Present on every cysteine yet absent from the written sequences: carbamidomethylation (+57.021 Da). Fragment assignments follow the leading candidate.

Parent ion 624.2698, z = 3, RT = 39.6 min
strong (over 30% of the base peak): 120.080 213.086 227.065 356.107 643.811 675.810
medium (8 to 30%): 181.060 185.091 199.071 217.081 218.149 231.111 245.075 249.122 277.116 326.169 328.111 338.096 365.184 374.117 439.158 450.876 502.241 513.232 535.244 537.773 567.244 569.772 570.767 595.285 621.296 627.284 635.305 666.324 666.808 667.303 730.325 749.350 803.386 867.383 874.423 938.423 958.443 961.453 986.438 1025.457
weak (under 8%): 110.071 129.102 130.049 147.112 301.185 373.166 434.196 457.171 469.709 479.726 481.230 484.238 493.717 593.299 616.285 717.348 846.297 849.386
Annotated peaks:
110.071	imm H
120.080	imm F
129.102	y1-H2O
147.112	y1
185.091	int(PD-CO)
213.086	int(PD)
217.081	a2
218.149	y2
227.065	b2-H2O
245.075	b2
249.122	int(EF-CO)
277.116	int(EF)
301.185	y3-CH4SO
326.169	int(PDL)
356.107	b3-H2O
365.184	y3
374.117	b3
434.196	y7 2+
469.709	y8 2+
481.230	y9-CH4SO 2+
484.238	int(PDLSA)
502.241	y4
513.232	y9 2+
537.773	y10-CH4SO 2+
569.772	y10 2+
595.285	y11-CH4SO 2+
616.285	y5
621.296	int(PDLSAH)
627.284	y11 2+
643.811	y12-CH4SO 2+
666.324	y6-CH4SO
666.808	y12-H2O 2+
667.303	y12-NH3 2+
675.810	y12 2+
717.348	y13-CH4SO 2+
730.325	y6
749.350	y13 2+
803.386	y7-CH4SO
867.383	y7
874.423	y8-CH4SO
938.423	y8
961.453	y9-CH4SO
1025.457	y9
Plausible peptides:
1) EDEFPDLSAHNNHM[Oxidation]AK [0.99]
Modified residues: oxidation on M14
Chemical formula: C78H115N23O29S
Theoretical neutral mass: 1869.7952 Da
Protein: Creatine kinase B-type (CKB, P12277)
Location: 17-32
Species: Homo sapiens

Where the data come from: The biological source of the sample is Homo sapiens. The spectra were recorded with HCD fragmentation.